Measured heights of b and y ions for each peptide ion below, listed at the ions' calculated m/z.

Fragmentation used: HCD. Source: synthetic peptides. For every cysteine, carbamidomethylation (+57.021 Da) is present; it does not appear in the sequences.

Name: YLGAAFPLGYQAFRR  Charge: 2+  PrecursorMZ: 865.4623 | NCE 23
175.119	100	y1
334.176	30	b3
476.250	54	b5
554.307	46	y9++
623.319	64	b6
627.841	50	y10++
663.359	36	y11++
727.389	96	y13++
783.931	40	y14++
833.456	34	b8
1107.606	100	y9
1555.806	56	b14

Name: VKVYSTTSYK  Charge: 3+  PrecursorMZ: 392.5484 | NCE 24
147.113	21	y1
199.108	3	y3++
228.171	14	b2
249.632	11	y4++
289.171	3	b5++
300.155	6	y5++
310.176	27	y2
327.239	6	b3
339.695	1	b6++
397.208	66	y3
490.302	8	b4
498.256	100	y4
538.785	29	y9++
577.334	9	b5
599.304	32	y5
678.382	6	b6
686.336	14	y6
849.399	9	y7
948.467	3	y8

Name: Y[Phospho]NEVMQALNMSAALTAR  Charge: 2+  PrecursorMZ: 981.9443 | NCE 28
175.119	7	y1
347.204	29	y3
358.080	53	b2
460.288	10	y4
487.122	60	b3
531.325	11	y5
586.191	41	b4
602.362	9	y6
689.394	34	y7
717.231	10	b5
820.435	25	y8
916.327	13	b7
934.477	61	y9
1029.411	7	b8
1047.562	70	y10
1118.599	88	y11
1246.657	75	y12
1377.698	100	y13
1476.766	21	y14

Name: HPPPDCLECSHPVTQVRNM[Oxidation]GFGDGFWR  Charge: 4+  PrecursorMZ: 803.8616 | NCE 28
175.119	9	y1
235.119	100	b2
565.288	30	y4
597.239	9	b10++
628.305	9	y16+++
665.769	9	b11++
673.992	5	y17+++
729.341	9	y12++
737.337	2	y6
756.346	5	y19+++
793.370	5	y13++
799.360	73	y20+++
843.894	9	y14++
878.383	2	b15++
884.405	2	y7
890.398	5	y22+++
893.428	5	y15++
941.426	2	y8
941.954	70	y16++
946.409	5	b8
961.092	20	y24+++
993.443	48	y25+++
1010.484	5	y17++
1025.793	14	y26+++
1193.471	7	b10
1198.537	5	y20++

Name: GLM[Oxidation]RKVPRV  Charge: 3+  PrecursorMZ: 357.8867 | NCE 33
171.113	7	b2
186.124	5	y3++
274.187	4	y2
351.210	5	b6++
371.240	100	y3
377.756	8	y6++
451.274	19	y7++
470.309	14	y4
507.816	1	y8++
598.404	8	y5
602.344	5	b5

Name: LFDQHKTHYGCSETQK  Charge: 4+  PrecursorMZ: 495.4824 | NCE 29
147.113	7	y1
261.160	4	b2
275.171	1	y2
376.219	5	y3
486.708	3	y8++
492.561	4	y12+++
504.257	3	b8++
505.262	3	y4
535.248	6	y13+++
555.238	3	y9++
568.919	1	b14+++
573.590	40	y14+++
592.294	6	y5
605.761	4	y10++
614.299	1	b10++
622.613	100	y15+++
669.809	6	y11++
694.314	2	b11++
737.830	2	b12++
738.338	10	y12++
752.324	3	y6
802.368	2	y13++
809.346	9	y7
972.409	5	y8

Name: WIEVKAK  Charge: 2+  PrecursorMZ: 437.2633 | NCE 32
147.113	12	y1
218.150	20	y2
300.171	11	b2
344.224	2	y6++
346.245	28	y3
445.313	27	y4
574.356	100	y5
687.440	51	y6
727.414	1	b6

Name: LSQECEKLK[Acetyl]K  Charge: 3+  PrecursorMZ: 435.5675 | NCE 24
147.113	3	y1
201.123	6	b2
317.218	2	y2
424.239	3	y6++
430.302	2	y3
488.760	7	y7++
552.790	21	y8++
558.397	2	y4
596.306	100	y9++
687.440	1	y5
847.471	3	y6
976.513	5	y7

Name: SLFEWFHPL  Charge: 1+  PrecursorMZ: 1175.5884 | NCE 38
201.123	67	b2
229.155	81	y2
348.192	100	b3
366.214	18	y3
477.234	57	b4
663.314	31	b5
810.382	18	b6